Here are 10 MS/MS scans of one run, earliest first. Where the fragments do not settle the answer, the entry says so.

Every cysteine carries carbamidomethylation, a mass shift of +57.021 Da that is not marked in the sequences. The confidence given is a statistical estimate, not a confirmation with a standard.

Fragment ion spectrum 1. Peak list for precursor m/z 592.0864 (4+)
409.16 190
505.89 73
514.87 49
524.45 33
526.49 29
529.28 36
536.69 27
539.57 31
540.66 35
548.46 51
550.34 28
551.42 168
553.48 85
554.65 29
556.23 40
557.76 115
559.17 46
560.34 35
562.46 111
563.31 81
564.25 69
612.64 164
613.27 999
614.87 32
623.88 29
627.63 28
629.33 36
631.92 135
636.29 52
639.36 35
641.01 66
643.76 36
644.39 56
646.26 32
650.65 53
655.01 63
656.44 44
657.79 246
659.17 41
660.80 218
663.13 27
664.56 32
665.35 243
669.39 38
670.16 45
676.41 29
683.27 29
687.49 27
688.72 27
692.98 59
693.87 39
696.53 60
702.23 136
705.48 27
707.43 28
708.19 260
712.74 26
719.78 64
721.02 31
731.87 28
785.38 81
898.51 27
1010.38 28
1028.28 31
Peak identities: 613.27 [y10++], 409.16 [y10+++], 665.35 [y17+++], 708.19 [y18+++], 562.46 [b10-H2O++]
Top hit: DEQTPVKETIPFLHIRKKSV (very high)
Mass error: -0.0 ppm

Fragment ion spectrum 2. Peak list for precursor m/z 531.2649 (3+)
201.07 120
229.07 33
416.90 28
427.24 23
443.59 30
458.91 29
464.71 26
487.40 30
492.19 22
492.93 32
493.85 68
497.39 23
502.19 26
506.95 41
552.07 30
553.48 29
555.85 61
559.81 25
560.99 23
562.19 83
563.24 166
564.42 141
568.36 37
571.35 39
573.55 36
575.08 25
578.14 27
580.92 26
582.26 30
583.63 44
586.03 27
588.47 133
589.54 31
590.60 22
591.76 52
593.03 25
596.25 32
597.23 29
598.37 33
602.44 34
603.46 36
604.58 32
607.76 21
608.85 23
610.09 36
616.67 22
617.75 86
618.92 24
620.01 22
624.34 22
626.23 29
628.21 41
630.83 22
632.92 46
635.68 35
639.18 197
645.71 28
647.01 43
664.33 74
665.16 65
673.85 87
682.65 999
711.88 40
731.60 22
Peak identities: 588.47 [y9++], 639.18 [y10++], 682.65 [y11++], 229.07 [b2], 617.75 [b10++], 562.19 [b5-H2O], 563.24 [b5-NH3], 201.07 [a2]
Top hit: DLSTYWGRVRHAM (high)
Mass error: +0.2 ppm

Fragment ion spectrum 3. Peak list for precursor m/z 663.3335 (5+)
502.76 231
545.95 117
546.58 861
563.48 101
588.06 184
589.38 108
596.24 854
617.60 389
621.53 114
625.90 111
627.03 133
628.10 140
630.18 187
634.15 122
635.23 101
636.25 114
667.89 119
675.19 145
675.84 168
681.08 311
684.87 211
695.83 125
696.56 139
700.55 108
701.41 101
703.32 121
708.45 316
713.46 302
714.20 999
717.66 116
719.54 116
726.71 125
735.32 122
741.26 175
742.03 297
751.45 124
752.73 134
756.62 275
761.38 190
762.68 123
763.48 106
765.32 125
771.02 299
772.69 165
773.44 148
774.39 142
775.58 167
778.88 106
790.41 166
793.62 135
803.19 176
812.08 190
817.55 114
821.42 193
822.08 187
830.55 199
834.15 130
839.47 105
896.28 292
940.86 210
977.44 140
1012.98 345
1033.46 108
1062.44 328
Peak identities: 761.38 [y7], 681.08 [y13++], 617.60 [y17+++], 714.20 [y20+++], 703.32 [b7], 1012.98 [b19++], 1062.44 [b20++], 708.45 [b20+++], 546.58 [y15+++ or y10++]
Top hit: DSKVDSALETQFAAGRLYAVVSSRPGQSGRC (high)
Mass error: -0.2 ppm

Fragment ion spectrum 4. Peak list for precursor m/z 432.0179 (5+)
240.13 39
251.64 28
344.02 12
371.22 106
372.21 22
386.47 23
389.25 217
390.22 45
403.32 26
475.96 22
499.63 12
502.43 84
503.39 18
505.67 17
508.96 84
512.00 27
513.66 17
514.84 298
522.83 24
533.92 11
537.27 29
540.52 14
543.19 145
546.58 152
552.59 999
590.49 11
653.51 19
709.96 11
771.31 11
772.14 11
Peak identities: 389.25 [y3], 502.43 [y4], 251.64 [y4++], 514.84 [b13+++], 552.59 [b14+++], 371.22 [y3-H2O], 390.22 [y3 isotope], 503.39 [y4 isotope]
Top hit: DCHTAHIACKFAELIEKI (low)

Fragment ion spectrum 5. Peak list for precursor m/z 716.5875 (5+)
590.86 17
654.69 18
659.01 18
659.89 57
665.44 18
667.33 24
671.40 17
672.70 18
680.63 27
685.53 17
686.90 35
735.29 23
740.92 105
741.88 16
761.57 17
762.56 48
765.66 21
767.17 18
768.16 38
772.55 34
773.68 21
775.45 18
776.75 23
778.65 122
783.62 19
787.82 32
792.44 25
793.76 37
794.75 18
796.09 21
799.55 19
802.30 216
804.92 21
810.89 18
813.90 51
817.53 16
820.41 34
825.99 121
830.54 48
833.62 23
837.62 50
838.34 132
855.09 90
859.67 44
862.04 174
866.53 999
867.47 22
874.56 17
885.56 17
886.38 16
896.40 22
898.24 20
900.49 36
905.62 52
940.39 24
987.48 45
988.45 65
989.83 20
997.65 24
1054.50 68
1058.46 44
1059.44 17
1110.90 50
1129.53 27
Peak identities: 905.62 [b16++], 997.65 [b18++], 740.92 [b20+++], 778.65 [b21+++], 802.30 [b22+++], 825.99 [b23+++], 855.09 [b24+++]
Top hit: DFESIAKYKPQDATTNPSLILAASKKPQYAALV (high)
Mass error: -0.6 ppm

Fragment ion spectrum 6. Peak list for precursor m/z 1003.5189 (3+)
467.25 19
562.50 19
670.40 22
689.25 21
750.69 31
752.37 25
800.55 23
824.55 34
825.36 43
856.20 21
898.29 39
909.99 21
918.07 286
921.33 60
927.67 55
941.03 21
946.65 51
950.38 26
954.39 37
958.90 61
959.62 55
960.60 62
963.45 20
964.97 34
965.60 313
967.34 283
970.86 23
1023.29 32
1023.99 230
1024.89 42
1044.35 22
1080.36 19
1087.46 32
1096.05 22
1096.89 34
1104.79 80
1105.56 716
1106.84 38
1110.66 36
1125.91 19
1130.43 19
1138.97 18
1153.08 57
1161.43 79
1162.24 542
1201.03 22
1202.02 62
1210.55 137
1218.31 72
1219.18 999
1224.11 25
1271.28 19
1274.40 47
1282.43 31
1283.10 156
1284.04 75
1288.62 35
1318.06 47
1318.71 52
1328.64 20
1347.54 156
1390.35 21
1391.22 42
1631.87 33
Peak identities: 824.55 [y16++], 1105.56 [y21++], 1283.10 [y24++], 1390.35 [y27++], 965.60 [y28+++], 800.55 [b8], 963.45 [b9], 1224.11 [b23++], 1210.55 [y23-NH3++], 967.34 [y19++ or b19-H2O++]
Top hit: DNSGAKNLYIVSVFGTGARLNRLPAASCG (high)
Mass error: +1.7 ppm

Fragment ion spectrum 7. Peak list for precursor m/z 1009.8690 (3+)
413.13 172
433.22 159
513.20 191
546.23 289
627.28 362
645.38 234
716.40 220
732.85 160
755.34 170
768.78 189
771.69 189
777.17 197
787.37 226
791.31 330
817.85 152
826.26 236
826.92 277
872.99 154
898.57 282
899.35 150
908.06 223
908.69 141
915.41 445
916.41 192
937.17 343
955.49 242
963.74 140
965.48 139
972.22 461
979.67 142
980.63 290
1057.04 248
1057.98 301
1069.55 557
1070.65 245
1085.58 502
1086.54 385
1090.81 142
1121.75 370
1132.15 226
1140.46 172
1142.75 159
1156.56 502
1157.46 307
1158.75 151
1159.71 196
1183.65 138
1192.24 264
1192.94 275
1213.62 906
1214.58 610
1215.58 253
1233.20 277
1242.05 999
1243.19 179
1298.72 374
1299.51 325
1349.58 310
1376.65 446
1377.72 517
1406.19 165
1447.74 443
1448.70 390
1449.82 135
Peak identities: 433.22 [y4], 546.23 [y5], 645.38 [y6], 716.40 [y7], 787.37 [y8], 915.41 [y9], 1085.58 [y11], 1156.56 [y12], 1213.62 [y13], 1376.65 [y14], 1447.74 [y15], 513.20 [b5], 627.28 [b6], 755.34 [b7], 955.49 [b9], 1069.55 [b10], 791.31 [b15++], 826.92 [b16++], 908.06 [b17++], 972.22 [b19++], 1057.04 [b21++], 1242.05 [b25++], 1406.19 [b28++], 817.85 [b16-NH3++ or b16-H2O++], 1192.24 [b24++ or y24-H2O++], 916.41 [y9 isotope], 1070.65 [b10 isotope], 1086.54 [y11 isotope], 1157.46 [y12 isotope], 1214.58 [y13 isotope], 1448.70 [y15 isotope]
Top hit: DGRALNKSINPDEAVAYGAAVQAAVLTNKA (very high)
Mass error: +2.2 ppm

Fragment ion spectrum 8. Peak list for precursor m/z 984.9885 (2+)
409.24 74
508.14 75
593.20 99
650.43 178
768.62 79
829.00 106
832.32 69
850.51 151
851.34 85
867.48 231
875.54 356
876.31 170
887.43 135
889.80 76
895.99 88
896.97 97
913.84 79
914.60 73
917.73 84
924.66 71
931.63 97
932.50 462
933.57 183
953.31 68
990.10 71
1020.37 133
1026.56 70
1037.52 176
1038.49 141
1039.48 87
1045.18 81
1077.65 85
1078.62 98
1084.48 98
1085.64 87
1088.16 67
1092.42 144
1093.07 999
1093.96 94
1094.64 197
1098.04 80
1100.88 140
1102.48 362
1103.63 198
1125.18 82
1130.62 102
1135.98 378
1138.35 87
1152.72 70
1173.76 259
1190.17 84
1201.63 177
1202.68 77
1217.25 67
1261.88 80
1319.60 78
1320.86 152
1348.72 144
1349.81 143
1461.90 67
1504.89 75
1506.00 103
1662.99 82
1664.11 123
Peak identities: 593.20 [y5], 650.43 [y6], 875.54 [y9], 932.50 [y10], 1102.48 [y12], 1201.63 [y13], 1348.72 [y14], 1461.90 [y15], 409.24 [b3], 508.14 [b4], 768.62 [b6], 867.48 [b7], 1037.52 [b9], 1094.64 [b10], 1319.60 [b13], 1504.89 [b15], 1662.99 [b17], 895.99 [b18++], 1084.48 [y12-H2O], 829.00 [y17-H2O++], 850.51 [b7-NH3], 1077.65 [b10-NH3], 851.34 [b7-NH3 isotope], 933.57 [y10 isotope], 1038.49 [b9 isotope], 1103.63 [y12 isotope], 1202.68 [y13 isotope], 1349.81 [y14 isotope]
Top hit: MYNVIFVLGGPGAGKGTQC (high) or MYNVIFVGLGPGAGKGTQC (very low)
Two adjacent residues could be the other way round.
Mass error: +1.4 ppm

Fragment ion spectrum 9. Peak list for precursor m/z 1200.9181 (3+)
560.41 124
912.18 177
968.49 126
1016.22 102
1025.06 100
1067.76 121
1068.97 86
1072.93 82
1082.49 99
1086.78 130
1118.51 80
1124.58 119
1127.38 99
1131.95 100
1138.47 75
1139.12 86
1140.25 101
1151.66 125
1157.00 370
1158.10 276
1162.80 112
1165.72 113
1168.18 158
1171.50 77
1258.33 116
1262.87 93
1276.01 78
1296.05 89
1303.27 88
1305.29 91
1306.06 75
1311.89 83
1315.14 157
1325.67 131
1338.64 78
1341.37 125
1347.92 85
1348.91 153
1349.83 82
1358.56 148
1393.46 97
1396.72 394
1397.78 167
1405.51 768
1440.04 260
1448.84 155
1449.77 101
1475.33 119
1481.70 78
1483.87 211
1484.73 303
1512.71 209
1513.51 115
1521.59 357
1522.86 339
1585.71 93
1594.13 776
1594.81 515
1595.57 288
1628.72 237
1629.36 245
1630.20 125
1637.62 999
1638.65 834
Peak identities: 1325.67 [y13], 1521.59 [y29++], 1118.51 [b10], 912.18 [b17++], 968.49 [b18++], 1025.06 [b19++], 1138.47 [b21++], 1483.87 [b28++], 1594.13 [b30++], 1637.62 [b31++], 1405.51 [b13-H2O]
Top hit: DSKNDPPM[+15.9949]GCASFTAQVIILNHPGQISAGYSPVL (high)
Mass error: -1.8 ppm

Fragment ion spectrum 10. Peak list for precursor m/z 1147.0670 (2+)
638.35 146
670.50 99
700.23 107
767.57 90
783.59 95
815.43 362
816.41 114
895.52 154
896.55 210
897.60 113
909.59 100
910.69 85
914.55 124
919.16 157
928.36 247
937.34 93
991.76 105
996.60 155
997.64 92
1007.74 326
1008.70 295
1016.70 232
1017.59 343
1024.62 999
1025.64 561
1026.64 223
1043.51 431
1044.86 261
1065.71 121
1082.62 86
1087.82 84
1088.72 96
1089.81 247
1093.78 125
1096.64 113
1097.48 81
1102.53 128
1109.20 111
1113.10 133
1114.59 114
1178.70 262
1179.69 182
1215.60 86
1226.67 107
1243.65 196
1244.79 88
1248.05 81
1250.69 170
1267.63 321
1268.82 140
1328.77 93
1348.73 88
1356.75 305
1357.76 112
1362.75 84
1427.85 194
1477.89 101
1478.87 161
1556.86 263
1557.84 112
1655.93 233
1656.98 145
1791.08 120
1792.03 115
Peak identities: 638.35 [y5], 1250.69 [y11], 1478.87 [y13], 1089.81 [y19++], 815.43 [b7], 1043.51 [b9], 1243.65 [b11], 1356.75 [b12], 1427.85 [b13], 1556.86 [b14], 1655.93 [b15], 1348.73 [y12-NH3], 1226.67 [b11-NH3], 1102.53 [a10], 1328.77 [a12], 816.41 [b7 isotope], 1244.79 [b11 isotope], 1357.76 [b12 isotope], 1557.84 [b14 isotope], 1656.98 [b15 isotope]
Top hit: DNNRSLDLDSIIAEVKAQYE (low) or DNSRNLDLDSIIAEVKAQYE (low)
More than one peptide fits the precursor and some of the fragments.

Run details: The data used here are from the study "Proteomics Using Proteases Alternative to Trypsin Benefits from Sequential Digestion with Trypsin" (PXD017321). The biological source of the sample is Schizosaccharomyces pombe OY26. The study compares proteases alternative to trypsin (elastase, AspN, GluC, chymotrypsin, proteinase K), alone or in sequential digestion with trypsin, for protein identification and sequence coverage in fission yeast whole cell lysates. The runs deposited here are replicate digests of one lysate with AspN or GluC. Sample conditions: strain: oy26; material: whole cell lysate; extract: in-gel digest with AspN. The proteins were cleaved with Asp-N. Recorded with CID fragmentation (instrument: LTQ Orbitrap Elite). The fragment scans are low resolution (about ±0.5 m/z).